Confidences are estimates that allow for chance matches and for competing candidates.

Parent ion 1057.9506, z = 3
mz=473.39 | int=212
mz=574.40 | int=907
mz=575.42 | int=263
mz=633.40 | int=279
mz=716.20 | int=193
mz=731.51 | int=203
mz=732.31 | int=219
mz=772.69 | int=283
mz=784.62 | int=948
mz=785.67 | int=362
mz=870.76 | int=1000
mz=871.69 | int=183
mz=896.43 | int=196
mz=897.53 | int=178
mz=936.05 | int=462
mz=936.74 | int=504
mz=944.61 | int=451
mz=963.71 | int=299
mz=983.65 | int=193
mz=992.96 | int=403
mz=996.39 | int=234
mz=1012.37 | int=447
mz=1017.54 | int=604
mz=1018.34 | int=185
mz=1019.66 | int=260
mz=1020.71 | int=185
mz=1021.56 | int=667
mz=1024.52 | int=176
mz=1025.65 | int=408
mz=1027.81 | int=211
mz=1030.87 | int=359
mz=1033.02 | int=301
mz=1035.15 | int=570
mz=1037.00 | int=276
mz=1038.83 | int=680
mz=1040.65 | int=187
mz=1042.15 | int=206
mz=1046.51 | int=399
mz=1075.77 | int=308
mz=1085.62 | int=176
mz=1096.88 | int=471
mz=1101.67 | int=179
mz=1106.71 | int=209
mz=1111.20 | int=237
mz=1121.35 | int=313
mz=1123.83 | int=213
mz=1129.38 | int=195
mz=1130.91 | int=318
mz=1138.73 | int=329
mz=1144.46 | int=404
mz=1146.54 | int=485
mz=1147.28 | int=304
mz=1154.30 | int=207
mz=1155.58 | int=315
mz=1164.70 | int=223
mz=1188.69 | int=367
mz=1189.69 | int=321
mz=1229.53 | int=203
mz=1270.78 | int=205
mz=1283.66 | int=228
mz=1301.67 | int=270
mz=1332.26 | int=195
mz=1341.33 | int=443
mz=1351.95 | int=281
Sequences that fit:
1. (tmt)-VIPLEDPLGPAVITLLLDEC(cam)PLPTK(tmt)	strong
Modifications: a TMT 6/10/11-plex tag on the N-terminus, carbamidomethylation on C20 and a TMT 6/10/11-plex tag on K25; Calculated monoisotopic mass: 3170.8282 Da; Explained intensity: 34%; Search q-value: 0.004; Neutral mass: 3170.830 Da; Order not shown by the fragments: V1-D6, P7-L8, G9-V12, T14-L16, D18-E19, P21-L22, P23-K25
Peak identities:
mz=473.39 | int=212 | id=n/a
mz=574.40 | int=907 | id=y_3
mz=575.42 | int=263 | id=y_3 isotope
mz=633.40 | int=279 | id=n/a
mz=716.20 | int=193 | id=b_12++
mz=731.51 | int=203 | id=n/a
mz=732.31 | int=219 | id=n/a
mz=772.69 | int=283 | id=b_13++
mz=784.62 | int=948 | id=y_5
mz=785.67 | int=362 | id=y_5 isotope
mz=870.76 | int=1000 | id=b_15-H2O++
mz=871.69 | int=183 | id=n/a
mz=896.43 | int=196 | id=b_6
mz=897.53 | int=178 | id=n/a
mz=936.05 | int=462 | id=b_16++
mz=936.74 | int=504 | id=n/a
mz=944.61 | int=451 | id=y_6
mz=963.71 | int=299 | id=n/a
mz=983.65 | int=193 | id=b_17-H2O++
mz=992.96 | int=403 | id=b_17++
mz=996.39 | int=234 | id=n/a
mz=1012.37 | int=447 | id=n/a
mz=1017.54 | int=604 | id=n/a
mz=1018.34 | int=185 | id=n/a
mz=1019.66 | int=260 | id=n/a
mz=1020.71 | int=185 | id=n/a
mz=1021.56 | int=667 | id=n/a
mz=1024.52 | int=176 | id=n/a
mz=1025.65 | int=408 | id=n/a
mz=1027.81 | int=211 | id=n/a
mz=1030.87 | int=359 | id=n/a
mz=1033.02 | int=301 | id=n/a
mz=1035.15 | int=570 | id=n/a
mz=1037.00 | int=276 | id=n/a
mz=1038.83 | int=680 | id=n/a
mz=1040.65 | int=187 | id=n/a
mz=1042.15 | int=206 | id=n/a
mz=1046.51 | int=399 | id=n/a
mz=1075.77 | int=308 | id=n/a
mz=1085.62 | int=176 | id=n/a
mz=1096.88 | int=471 | id=n/a
mz=1101.67 | int=179 | id=n/a
mz=1106.71 | int=209 | id=b_8
mz=1111.20 | int=237 | id=n/a
mz=1121.35 | int=313 | id=n/a
mz=1123.83 | int=213 | id=n/a
mz=1129.38 | int=195 | id=n/a
mz=1130.91 | int=318 | id=n/a
mz=1138.73 | int=329 | id=y_19++
mz=1144.46 | int=404 | id=n/a
mz=1146.54 | int=485 | id=n/a
mz=1147.28 | int=304 | id=n/a
mz=1154.30 | int=207 | id=n/a
mz=1155.58 | int=315 | id=n/a
mz=1164.70 | int=223 | id=n/a
mz=1188.69 | int=367 | id=y_8
mz=1189.69 | int=321 | id=y_8 isotope
mz=1229.53 | int=203 | id=n/a
mz=1270.78 | int=205 | id=n/a
mz=1283.66 | int=228 | id=y_9-H2O
mz=1301.67 | int=270 | id=y_9
mz=1332.26 | int=195 | id=n/a
mz=1341.33 | int=443 | id=n/a
mz=1351.95 | int=281 | id=n/a

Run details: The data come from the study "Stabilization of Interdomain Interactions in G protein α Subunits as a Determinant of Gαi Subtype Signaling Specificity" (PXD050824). The origin of the sample is Homo sapiens. Proteolysis was carried out with trypsin. Note that the data were acquired on Orbitrap Fusion with CID fragmentation. Fragments were measured at unit resolution, so match them within 0.5 m/z.